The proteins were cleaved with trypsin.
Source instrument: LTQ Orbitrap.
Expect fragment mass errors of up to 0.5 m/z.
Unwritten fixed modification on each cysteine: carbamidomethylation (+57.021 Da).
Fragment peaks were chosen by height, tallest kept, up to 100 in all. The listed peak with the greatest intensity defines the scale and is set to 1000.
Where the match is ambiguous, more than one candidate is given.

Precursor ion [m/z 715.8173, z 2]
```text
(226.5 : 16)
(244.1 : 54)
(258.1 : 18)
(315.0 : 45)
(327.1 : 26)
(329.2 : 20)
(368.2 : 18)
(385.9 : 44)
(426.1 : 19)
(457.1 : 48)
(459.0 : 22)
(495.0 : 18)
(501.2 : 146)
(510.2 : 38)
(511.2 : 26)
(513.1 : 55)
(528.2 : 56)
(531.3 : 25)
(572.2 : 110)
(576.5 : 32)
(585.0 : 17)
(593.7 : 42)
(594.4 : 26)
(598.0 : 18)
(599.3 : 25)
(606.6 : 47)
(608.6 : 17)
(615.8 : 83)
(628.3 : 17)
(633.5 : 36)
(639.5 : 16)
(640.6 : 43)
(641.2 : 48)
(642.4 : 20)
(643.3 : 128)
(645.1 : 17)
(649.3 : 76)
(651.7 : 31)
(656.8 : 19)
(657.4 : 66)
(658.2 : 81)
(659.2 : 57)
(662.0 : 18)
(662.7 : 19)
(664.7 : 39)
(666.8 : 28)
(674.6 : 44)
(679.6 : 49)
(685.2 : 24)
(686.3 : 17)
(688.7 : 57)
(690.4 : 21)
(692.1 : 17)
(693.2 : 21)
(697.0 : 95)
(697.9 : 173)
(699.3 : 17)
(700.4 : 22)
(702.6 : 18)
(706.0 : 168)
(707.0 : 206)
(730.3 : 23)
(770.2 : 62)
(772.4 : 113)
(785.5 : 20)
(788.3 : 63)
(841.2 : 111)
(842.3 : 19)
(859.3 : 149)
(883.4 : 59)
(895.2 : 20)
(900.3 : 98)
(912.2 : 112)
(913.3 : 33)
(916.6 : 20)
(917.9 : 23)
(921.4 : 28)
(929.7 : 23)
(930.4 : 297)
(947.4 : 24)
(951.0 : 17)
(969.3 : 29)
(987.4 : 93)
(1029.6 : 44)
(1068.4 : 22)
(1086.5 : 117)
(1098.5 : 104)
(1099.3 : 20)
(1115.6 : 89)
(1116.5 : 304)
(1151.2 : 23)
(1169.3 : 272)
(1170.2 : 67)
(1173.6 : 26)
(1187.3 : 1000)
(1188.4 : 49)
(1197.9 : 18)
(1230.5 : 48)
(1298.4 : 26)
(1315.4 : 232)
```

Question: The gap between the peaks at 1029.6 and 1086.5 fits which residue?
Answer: The spacing of 56.9 matches glycine (G), whose residue mass is 57.0.

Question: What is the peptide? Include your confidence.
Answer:
#1 AEGSGEQEAAGEAKP - 99%

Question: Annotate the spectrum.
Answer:
- 244.1: y2
- 327.1: b4-H2O
- 501.2: y5
- 513.1: b6-H2O
- 531.3: b6
- 572.2: y6
- 615.8: y13^2+
- 641.2: b7-H2O
- 642.4: b7-H2O iso1
- 643.3: y7
- 658.2: b14^2+
- 659.2: b7
- 707.0: prec-H2O^2+
- 770.2: b8-H2O
- 772.4: y8
- 788.3: b8
- 841.2: b9-H2O
- 859.3: b9
- 883.4: y9-NH3
- 900.3: y9
- 930.4: b10
- 969.3: b11-H2O
- 987.4: b11
- 1029.6: y10
- 1068.4: y11-H2O
- 1086.5: y11
- 1098.5: b12-H2O
- 1116.5: b12
- 1173.6: y12
- 1187.3: b13
- 1188.4: b13 iso1
- 1230.5: y13
- 1298.4: b14-NH3

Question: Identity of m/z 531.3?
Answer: m/z 531.3 is due to b6, that is, the first 6 residues (AEGSGE), charge 1+.

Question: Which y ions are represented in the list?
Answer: y2, y5, y6, y7, y8, y9, y10, y11, y12 and y13.

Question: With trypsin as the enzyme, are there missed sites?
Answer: No, none.